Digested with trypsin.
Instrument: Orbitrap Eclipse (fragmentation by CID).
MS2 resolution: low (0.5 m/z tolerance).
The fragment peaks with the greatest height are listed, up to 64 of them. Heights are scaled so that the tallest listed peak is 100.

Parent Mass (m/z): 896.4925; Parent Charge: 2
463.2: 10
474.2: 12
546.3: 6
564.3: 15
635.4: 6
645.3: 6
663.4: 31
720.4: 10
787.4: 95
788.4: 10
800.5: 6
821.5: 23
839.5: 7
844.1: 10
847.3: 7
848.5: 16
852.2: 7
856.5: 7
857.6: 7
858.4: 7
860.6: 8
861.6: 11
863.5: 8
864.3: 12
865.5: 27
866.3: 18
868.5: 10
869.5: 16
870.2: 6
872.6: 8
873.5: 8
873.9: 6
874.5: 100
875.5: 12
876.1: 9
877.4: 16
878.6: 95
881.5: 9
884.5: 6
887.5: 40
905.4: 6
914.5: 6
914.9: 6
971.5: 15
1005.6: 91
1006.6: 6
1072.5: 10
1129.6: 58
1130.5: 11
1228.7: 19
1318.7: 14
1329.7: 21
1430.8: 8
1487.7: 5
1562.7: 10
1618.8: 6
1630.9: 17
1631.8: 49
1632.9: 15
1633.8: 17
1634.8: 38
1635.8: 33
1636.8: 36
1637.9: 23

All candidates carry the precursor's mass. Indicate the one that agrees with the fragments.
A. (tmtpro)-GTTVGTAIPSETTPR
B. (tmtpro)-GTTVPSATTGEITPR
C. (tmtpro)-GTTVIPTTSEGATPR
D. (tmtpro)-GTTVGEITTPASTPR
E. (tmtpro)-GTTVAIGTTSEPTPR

The answer is (tmtpro)-GTTVGTAIPSETTPR, option A. b and y ions with a match: 15 for A, 9 for B, 8 for C, 9 for D and 10 for E.

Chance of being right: 99%
Identified fragments: 463.2 b(2), 474.2 y(4), 546.3 b(3)-H2O, 564.3 b(3), 635.4 a(4), 645.3 b(4)-H2O, 663.4 b(4), 720.4 b(5), 787.4 y(7), 788.4 y(7)+i, 821.5 b(6), 874.5 b(7)-H2O, 875.5 b(7)-H2O+i, 887.5 p-H2O²⁺, 971.5 y(9), 1005.6 b(8), 1006.6 b(8)+i, 1072.5 y(10), 1129.6 y(11), 1130.5 y(11)+i, 1228.7 y(12), 1318.7 b(11), 1329.7 y(13), 1430.8 y(14)